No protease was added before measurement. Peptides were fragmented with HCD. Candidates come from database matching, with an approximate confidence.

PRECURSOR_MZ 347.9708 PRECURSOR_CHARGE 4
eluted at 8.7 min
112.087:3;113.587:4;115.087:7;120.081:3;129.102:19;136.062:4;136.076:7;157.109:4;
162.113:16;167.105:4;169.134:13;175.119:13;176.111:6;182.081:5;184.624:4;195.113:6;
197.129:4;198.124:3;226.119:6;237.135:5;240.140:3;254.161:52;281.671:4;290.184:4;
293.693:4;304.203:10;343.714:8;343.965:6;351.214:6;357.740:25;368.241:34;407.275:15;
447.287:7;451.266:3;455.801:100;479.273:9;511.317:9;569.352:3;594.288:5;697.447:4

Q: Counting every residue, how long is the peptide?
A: 12 residues in total.

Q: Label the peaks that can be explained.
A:
y1	175.119
y5(2+)	293.693
y6(2+)	357.740
y7(2+)	407.275
y8(2+)	455.801
y8(3+)	304.203
b2	254.161
b3	351.214
b3(2+)	176.111
b4	479.273
b4(2+)	240.140
y1-H2O	157.109
y5-NH3	569.352
y6-NH3	697.447
y8-NH3(2+)	447.287
y9-NH3(2+)	511.317
b2-NH3	237.135
b3-H2O(2+)	167.105
precursor-NH3(4+)	343.714
int(PV-CO)	169.134
int(PP)	195.113
int(PV)	197.129
int(PQ-CO)	198.124
int(PQ)	226.119
immonium R-NH3	112.087
precursor-NH3(4+) isotope	343.965

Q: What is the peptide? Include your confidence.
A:
1. RPPQPVKGRVVR, 0.99

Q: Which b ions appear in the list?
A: b2, b3 and b4.